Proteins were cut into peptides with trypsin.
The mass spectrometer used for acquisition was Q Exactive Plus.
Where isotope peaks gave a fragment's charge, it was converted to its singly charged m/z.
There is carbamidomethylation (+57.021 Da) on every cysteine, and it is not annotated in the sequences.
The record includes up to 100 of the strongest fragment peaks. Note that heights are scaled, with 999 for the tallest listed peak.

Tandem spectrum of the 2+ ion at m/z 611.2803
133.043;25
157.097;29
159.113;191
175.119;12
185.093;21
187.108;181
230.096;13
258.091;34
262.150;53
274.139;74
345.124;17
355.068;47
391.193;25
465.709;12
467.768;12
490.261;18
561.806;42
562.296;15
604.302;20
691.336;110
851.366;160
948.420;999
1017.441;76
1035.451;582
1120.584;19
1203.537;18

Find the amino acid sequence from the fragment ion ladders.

The precursor ion at m/z 611.2803 carries charge 2+, so its neutral mass is 1220.546 Da.

The y-ion series, read from the C-terminus, with a start of 19.018 (water plus a proton):
y1 175.119: +156.101 = R
y2 262.150: +87.031 = S
y3 391.193: +129.043 = E
y4 490.261: +99.068 = V
y5 604.302: +114.041 = N
y6 691.336: +87.034 = S
y7 851.366: +160.030 = C(+57.02)
y8 948.420: +97.054 = P
y9 1035.451: +87.031 = S
The gap from the last y ion to the whole peptide (MH+) is 186.10, which corresponds to maybe S + V; order not shown

b series (read from the N-terminus; start 1.007, a proton):
b2 187.108: +186.101 = maybe S + V; order not shown
b3 274.139: +87.031 = S

From these steps alone: [186.101]SPCSNVESR.

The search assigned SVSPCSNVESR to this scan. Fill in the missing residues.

186.101: SV, 186.100 by calculation
The whole peptide comes to 1220.546 Da, against 1220.546 measured.

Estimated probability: 99%
Explained peaks: 948.420 (y8) | 1035.451 (y9) | 159.113 (a2) | 187.108 (b2) | 851.366 (y7) | 691.336 (y6) | 1017.441 (y9-H2O) | 274.139 (b3) | 262.150 (y2) | 258.091 (PC internal) | 157.097 (SP-CO internal) | 133.043 (C(cam) immonium) | 391.193 (y3) | 185.093 (SP internal) | 604.302 (y5) | 490.261 (y4) | 345.124 (SPC internal) | 230.096 (PC-CO internal) | 175.119 (y1) | 465.709 (y8-H2O^2)